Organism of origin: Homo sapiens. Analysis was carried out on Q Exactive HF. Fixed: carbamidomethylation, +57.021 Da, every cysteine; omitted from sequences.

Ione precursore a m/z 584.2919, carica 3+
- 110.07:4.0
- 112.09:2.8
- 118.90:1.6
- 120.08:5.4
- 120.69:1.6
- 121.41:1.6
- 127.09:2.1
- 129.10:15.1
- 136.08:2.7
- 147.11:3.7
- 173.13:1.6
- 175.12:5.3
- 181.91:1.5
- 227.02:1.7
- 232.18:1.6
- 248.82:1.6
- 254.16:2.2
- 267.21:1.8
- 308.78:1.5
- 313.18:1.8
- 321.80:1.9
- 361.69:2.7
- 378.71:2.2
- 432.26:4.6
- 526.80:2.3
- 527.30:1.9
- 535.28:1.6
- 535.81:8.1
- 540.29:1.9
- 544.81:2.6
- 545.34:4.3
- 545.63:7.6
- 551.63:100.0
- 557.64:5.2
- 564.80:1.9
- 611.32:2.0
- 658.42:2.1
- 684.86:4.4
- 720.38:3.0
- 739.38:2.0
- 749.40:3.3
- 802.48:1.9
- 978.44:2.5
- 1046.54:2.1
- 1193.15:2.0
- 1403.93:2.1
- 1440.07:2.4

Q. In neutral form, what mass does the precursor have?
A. Subtract 1.00728 from the m/z and multiply the result by 3: 1749.854 Da.

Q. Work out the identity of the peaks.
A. y1 +R (175.12), y4 +LGS (432.26), y5 +L (545.34), y6 +L (658.42), y8 +GS (802.48), y10 +DE (1046.54), y13-H3PO4++ (684.86), y14-H3PO4++ (720.38), b7-H3PO4++ (361.69), b12-H3PO4++ (611.32), precursor-H3PO4+++ (551.63), immonium R-NH3 (112.09)

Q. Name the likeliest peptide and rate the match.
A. GRAPS[Phospho]RDEGSLLLGSR (95%)

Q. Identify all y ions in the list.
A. y1, y4, y5, y6, y8 and y10.

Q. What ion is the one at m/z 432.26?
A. The peak at m/z 432.26 comes from y4, that is, the last 4 residues (LGSR), charge 1+.